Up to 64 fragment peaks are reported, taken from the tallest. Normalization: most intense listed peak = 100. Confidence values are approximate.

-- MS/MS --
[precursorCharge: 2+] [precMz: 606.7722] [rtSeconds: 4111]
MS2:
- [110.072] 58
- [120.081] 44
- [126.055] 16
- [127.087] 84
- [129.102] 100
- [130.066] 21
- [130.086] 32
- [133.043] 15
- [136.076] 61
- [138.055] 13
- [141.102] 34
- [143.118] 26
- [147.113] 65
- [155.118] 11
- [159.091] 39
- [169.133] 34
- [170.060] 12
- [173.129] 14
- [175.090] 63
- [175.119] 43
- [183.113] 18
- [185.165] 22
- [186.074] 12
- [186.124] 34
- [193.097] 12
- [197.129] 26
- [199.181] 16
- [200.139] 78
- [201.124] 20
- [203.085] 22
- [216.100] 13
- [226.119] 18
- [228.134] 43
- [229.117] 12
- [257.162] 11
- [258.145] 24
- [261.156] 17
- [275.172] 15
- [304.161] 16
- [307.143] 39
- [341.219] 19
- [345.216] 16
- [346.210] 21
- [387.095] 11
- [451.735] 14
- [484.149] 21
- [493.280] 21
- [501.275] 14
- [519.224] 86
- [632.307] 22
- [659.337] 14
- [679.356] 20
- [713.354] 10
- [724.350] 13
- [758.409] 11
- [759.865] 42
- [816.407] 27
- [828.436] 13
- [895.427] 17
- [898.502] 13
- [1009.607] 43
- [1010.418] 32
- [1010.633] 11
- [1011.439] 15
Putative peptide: AMDSEWFAQK
Posterior probability: 99%
Calculated mass: 1211.5281 Da; Error: +1.4 ppm
Explained peaks:
- 120.081: imm(F)
- 129.102: y1-H2O
- 130.086: y1-NH3
- 147.113: y1
- 159.091: imm(W)
- 175.090: a2
- 203.085: b2
- 257.162: y2-H2O
- 258.145: y2-NH3
- 275.172: y2
- 346.210: y3
- 493.280: y4
- 679.356: y5
- 895.427: y7

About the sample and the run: Biological source: Tenebrio molitor. Sample conditions: material: ovary; time: 1 days post-eclosion. The proteins underwent trypsin digestion. Mass spectrometer Q Exactive HF, fragmentation HCD.